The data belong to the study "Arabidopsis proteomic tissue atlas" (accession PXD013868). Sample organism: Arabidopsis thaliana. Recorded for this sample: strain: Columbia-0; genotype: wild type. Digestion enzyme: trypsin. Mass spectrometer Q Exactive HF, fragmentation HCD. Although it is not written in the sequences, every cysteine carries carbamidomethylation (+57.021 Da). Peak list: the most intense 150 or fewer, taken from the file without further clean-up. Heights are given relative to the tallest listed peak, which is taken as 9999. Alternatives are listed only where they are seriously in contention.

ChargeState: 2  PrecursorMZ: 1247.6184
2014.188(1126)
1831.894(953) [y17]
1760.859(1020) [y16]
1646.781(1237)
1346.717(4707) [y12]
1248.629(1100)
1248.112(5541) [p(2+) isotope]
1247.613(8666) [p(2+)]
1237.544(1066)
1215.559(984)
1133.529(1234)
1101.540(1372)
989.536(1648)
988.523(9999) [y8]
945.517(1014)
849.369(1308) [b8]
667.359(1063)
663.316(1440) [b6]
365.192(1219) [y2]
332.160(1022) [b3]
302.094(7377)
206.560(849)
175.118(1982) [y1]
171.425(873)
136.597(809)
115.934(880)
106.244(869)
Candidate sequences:
1. FPSPAYADDALGSTIPQADLVW[Trp->Kynurenin]R (about even)